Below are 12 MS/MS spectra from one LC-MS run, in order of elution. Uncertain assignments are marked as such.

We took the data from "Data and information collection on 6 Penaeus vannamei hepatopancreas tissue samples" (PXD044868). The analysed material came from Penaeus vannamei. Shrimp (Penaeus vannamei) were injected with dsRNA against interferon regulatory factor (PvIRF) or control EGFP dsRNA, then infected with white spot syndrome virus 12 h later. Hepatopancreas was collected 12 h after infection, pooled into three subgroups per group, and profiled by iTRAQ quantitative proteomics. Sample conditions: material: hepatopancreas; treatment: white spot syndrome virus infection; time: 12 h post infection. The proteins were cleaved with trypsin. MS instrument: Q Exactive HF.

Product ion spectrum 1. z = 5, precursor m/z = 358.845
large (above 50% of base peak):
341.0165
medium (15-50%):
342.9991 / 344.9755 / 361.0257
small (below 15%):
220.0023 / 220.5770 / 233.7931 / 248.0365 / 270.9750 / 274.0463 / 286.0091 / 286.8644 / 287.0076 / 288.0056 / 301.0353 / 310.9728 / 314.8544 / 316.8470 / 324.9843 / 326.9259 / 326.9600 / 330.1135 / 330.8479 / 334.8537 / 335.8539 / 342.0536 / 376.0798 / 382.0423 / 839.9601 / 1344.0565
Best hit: unknown

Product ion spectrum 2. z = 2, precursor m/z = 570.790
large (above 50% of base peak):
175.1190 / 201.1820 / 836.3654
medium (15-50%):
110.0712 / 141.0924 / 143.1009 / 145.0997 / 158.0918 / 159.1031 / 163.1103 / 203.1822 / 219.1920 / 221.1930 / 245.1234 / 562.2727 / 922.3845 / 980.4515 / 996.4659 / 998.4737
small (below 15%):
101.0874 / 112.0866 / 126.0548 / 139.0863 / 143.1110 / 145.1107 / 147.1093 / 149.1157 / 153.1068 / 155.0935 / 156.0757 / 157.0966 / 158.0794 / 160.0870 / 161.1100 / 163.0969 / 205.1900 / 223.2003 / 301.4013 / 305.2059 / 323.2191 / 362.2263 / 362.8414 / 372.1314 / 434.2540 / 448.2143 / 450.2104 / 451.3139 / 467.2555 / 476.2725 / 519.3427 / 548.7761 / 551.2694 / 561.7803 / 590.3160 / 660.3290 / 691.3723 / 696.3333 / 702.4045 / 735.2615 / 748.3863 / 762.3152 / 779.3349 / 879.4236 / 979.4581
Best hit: (itraq8)-GNNTGMSR - fairly high
Modified residues: an iTRAQ 8-plex tag on the N-terminus
Matched intensity: 22%
Cleavages seen: 7 of 7
Source protein: Translational activator GCN1 (C7M84_016804, A0A423SM26)
Position in protein: 1968-1975
Residues whose order the peaks leave open: none
Marked peaks:
175.1190 → y1
562.2727 → parent-NH3++
158.0918 → y1-NH3
245.1234 → y2-NH3
362.2263 → b1
112.0866 → imm. R-NH3
748.3863 → b5
561.7803 → parent-H2O++
590.3160 → b3
779.3349 → y7
450.2104 → y4
879.4236 → b6
691.3723 → b4
551.2694 → y5
476.2725 → b2
762.3152 → y7-NH3

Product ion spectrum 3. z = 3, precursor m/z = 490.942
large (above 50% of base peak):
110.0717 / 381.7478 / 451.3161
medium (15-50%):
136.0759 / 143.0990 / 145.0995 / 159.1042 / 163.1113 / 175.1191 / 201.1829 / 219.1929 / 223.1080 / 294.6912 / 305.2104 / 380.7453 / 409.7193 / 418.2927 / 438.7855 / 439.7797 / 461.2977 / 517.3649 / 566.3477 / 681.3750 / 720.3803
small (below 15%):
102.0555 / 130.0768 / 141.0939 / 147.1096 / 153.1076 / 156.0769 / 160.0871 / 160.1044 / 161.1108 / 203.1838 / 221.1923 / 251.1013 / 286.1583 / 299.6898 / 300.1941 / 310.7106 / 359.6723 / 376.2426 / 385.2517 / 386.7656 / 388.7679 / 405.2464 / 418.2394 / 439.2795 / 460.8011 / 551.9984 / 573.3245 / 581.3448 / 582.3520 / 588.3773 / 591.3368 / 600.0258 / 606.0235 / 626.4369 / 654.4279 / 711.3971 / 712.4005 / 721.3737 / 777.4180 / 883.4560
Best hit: (itraq8)-ANTEYHK(itraq8) - low
Marked peaks:
110.0717 → imm. H
451.3161 → y1
136.0759 → imm. Y
294.6912 → y2++
720.3803 → b4
305.2104 → tag ion
588.3773 → y2
102.0555 → imm. E
591.3368 → b3
376.2426 → b1
883.4560 → b5
573.3245 → b3-H2O

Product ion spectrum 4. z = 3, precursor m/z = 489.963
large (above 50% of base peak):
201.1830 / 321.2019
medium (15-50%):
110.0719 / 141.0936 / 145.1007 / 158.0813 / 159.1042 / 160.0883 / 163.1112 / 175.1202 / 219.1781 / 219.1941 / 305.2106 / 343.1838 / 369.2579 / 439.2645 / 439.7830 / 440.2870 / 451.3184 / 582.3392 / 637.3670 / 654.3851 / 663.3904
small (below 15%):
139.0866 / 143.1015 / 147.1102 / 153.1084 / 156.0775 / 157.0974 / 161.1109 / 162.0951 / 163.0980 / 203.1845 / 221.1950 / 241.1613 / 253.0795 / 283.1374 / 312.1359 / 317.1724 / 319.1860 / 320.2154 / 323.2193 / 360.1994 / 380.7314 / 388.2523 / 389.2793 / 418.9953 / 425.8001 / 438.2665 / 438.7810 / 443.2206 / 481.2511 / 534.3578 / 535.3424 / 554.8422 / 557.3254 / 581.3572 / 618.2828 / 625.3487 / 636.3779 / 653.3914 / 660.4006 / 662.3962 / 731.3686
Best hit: (itraq8)-K(itraq8)IEEANR - very low
Marked peaks:
369.2579 → b1++
175.1202 → y1
305.2106 → tag ion
731.3686 → y6
425.8001 → b2++
581.3572 → b5-H2O++
618.2828 → y5
360.1994 → y3
554.8422 → b4++

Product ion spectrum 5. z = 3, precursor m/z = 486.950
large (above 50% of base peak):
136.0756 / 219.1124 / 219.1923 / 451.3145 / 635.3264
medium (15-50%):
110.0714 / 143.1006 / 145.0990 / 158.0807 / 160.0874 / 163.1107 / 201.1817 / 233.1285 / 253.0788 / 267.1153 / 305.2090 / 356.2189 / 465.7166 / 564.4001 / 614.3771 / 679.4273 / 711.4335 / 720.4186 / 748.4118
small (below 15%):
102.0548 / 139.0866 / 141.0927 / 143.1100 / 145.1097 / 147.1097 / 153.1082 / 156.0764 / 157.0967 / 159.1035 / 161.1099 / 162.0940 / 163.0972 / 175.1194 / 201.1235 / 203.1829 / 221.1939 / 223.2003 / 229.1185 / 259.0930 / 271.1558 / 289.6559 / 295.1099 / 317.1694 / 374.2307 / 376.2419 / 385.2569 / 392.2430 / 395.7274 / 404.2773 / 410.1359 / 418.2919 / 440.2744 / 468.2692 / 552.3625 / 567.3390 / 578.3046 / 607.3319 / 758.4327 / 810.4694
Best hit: (itraq8)-SEGGLPYK(itraq8) - fairly high
Modified residues: an iTRAQ 8-plex tag on the N-terminus and an iTRAQ 8-plex tag on K8
Matched intensity: 34%
Cleavages seen: 6 of 7
Source protein: Coatomer subunit gamma (C7M84_020386, A0A423SC55)
Position in protein: 408-415
Residues whose order the peaks leave open: E2-G3
Marked peaks:
451.3145 → y1
635.3264 → b4
136.0756 → imm. Y
614.3771 → y2
356.2189 → y3++
305.2090 → tag ion
711.4335 → y3
720.4186 → a5
748.4118 → b5
392.2430 → b1
578.3046 → b3
607.3319 → a4
102.0548 → imm. E

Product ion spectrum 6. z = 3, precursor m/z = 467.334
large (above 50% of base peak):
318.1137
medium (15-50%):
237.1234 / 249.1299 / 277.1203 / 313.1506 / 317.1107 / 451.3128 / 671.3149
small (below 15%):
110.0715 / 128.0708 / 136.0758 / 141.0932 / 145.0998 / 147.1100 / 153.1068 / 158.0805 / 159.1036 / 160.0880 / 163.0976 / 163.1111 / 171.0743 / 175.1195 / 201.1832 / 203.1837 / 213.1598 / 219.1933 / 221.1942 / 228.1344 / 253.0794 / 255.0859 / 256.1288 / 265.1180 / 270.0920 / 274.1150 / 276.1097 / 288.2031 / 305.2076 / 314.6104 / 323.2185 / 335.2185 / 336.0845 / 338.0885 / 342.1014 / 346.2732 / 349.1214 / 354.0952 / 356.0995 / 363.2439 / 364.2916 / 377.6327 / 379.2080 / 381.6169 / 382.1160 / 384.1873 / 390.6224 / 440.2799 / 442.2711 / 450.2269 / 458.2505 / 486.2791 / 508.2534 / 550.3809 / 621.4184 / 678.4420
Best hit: none found

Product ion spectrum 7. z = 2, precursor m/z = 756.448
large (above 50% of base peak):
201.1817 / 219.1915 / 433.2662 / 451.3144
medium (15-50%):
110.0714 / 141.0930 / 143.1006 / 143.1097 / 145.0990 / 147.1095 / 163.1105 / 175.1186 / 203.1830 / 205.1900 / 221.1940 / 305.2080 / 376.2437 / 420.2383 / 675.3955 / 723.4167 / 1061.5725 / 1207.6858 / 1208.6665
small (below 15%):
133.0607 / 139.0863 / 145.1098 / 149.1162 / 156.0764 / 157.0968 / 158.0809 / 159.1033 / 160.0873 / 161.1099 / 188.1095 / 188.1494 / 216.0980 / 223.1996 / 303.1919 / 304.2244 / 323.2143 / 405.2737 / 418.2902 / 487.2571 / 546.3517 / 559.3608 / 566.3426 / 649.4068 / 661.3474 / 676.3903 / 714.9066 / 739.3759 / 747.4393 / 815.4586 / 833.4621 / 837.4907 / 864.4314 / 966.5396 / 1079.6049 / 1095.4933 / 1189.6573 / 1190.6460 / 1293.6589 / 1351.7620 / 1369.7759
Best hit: (itraq8)-QLEGTLDK(itraq8) - medium
Marked peaks:
433.2662 → b1
451.3144 → y1
305.2080 → tag ion
1061.5725 → b7
675.3955 → b3
546.3517 → b2
837.4907 → y5
1079.6049 → y7
966.5396 → y6
405.2737 → a1
833.4621 → b5
566.3426 → y2
747.4393 → parent-H2O++
815.4586 → b5-H2O

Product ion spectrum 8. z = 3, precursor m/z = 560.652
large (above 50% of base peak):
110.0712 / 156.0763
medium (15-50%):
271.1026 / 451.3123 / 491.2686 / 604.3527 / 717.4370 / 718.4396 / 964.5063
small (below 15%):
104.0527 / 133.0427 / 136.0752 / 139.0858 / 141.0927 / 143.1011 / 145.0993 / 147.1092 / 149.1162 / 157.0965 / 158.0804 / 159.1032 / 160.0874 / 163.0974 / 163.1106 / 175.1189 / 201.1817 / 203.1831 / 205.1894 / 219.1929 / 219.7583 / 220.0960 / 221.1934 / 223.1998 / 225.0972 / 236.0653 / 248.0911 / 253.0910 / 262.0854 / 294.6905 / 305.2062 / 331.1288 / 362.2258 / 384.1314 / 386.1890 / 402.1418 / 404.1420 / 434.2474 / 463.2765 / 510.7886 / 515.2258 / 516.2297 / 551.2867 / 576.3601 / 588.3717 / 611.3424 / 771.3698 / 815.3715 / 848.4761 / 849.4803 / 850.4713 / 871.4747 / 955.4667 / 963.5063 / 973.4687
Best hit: (itraq8)-LADLMDEHK(itraq8) - low
Marked peaks:
110.0712 → imm. H
604.3527 → b3
717.4370 → b4
451.3123 → y1
963.5063 → b6
576.3601 → a3
104.0527 → imm. M
848.4761 → b5
294.6905 → y2++
588.3717 → y2

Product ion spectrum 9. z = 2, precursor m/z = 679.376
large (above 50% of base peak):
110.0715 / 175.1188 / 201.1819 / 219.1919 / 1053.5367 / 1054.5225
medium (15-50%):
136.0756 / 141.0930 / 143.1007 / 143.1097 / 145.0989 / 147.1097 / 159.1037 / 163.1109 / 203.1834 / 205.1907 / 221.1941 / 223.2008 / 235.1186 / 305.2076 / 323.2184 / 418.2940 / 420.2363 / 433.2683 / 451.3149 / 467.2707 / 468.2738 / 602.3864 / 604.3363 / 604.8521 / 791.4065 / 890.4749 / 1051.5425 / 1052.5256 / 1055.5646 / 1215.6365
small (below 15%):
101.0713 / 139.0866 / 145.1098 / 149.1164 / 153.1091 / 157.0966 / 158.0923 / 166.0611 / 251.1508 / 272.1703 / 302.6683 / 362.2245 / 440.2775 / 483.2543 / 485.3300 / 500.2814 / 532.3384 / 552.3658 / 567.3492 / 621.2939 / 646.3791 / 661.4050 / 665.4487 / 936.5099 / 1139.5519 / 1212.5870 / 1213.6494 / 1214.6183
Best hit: (itraq8)-YVYQPLDR - low
Marked peaks:
175.1188 → y1
136.0756 → imm. Y
468.2738 → b1
890.4749 → y7
791.4065 → y6
440.2775 → a1
567.3492 → b2
101.0713 → imm. Q
483.2543 → y4-NH3
500.2814 → y4
158.0923 → y1-NH3

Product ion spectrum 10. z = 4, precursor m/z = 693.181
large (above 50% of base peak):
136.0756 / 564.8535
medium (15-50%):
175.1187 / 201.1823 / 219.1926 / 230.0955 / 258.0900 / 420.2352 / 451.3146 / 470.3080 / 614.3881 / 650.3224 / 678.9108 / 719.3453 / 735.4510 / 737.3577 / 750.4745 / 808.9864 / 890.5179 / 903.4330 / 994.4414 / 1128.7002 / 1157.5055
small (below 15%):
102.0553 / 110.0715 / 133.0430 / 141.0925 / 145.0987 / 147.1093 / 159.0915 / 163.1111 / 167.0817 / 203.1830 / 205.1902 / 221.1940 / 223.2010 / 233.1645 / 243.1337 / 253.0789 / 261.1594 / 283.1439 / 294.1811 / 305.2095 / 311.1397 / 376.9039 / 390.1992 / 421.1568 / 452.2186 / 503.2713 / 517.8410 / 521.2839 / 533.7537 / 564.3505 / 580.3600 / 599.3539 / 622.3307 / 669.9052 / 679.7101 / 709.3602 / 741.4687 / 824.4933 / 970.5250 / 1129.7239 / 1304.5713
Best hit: (itraq8)-SPLK(itraq8)PPATVPPVLGNLEK(itraq8) - low
Marked peaks:
451.3146 → y1
750.4745 → b9++
580.3600 → y2
517.8410 → b4++
102.0553 → imm. E
741.4687 → b9-H2O++
Likely co-fragmented peptide: (itraq8)-DTESPC(cam)YFLEVPK(itraq8)EPVVR, charge 4, m/z 694.12; its peaks: y1 175.1187, y4 470.3080, b2 521.2839, y5 599.3539, b4 737.3577, b6 994.4414, y7 1128.7002, b7 1157.5055, b8 1304.5713

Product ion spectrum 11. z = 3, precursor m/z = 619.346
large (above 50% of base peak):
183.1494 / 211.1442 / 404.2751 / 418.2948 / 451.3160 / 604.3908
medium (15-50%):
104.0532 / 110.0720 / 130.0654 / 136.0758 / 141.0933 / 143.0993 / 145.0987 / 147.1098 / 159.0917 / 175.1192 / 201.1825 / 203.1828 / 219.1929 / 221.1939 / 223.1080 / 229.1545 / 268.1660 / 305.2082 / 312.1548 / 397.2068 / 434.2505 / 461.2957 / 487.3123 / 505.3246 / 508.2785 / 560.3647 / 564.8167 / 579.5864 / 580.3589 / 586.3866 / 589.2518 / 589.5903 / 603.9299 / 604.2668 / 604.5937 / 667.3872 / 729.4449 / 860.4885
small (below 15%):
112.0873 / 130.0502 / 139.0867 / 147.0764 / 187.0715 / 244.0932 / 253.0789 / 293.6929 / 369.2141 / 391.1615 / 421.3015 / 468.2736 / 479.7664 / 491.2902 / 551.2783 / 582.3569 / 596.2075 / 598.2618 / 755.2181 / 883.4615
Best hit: (itraq8)-LPVDMLDTSEK(itraq8) - fairly high
Modified residues: an iTRAQ 8-plex tag on the N-terminus and an iTRAQ 8-plex tag on K11
Matched intensity: 17%
Cleavages seen: 7 of 10
Source protein: Protein wntless (C7M84_014569, A0A423ST02)
Position in protein: 175-185
Residues whose order the peaks leave open: P2-D4, D7-T8
Marked peaks:
418.2948 → b1
451.3160 → y1
729.4449 → b4
104.0532 → imm. M
860.4885 → b5
580.3589 → y2
667.3872 → y3
883.4615 → y5

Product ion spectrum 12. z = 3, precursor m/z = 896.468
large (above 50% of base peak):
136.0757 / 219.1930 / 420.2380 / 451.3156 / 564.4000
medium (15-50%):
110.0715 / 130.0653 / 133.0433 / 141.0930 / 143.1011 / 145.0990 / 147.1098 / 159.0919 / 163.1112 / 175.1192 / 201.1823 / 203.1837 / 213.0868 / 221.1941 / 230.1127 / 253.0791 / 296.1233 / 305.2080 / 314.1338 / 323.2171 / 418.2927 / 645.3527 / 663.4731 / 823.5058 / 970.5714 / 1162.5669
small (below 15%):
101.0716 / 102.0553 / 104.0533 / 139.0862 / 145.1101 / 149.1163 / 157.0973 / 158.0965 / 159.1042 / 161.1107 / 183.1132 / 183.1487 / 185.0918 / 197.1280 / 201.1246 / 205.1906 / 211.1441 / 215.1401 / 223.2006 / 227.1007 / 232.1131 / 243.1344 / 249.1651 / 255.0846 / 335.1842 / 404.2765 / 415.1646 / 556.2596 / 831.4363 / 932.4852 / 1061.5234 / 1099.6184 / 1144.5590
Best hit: (itraq8)-DPQWTETPDTLEFC(cam)VLK(itraq8) - high
Modified residues: an iTRAQ 8-plex tag on the N-terminus, carbamidomethylation on C14 and an iTRAQ 8-plex tag on K17
Matched intensity: 41%
Cleavages seen: 12 of 16
Source protein: NACHT domain-containing protein (C7M84_006750, A0A3R7QQK1)
Position in protein: 94-110
Residues whose order the peaks leave open: P2-Q3, P8-L11
Marked peaks:
451.3156 → y1
420.2380 → b1
564.4000 → y2
1162.5669 → b7
159.0919 → imm. W
296.1233 → int TPD-H2O
314.1338 → int TPD
645.3527 → b3
823.5058 → y4
663.4731 → y3
970.5714 → y5
133.0433 → imm. C(cam)
1061.5234 → b6
831.4363 → b4
556.2596 → int PDTLE
1144.5590 → b7-H2O
1099.6184 → y6
102.0553 → imm. E
101.0716 → imm. Q
932.4852 → b5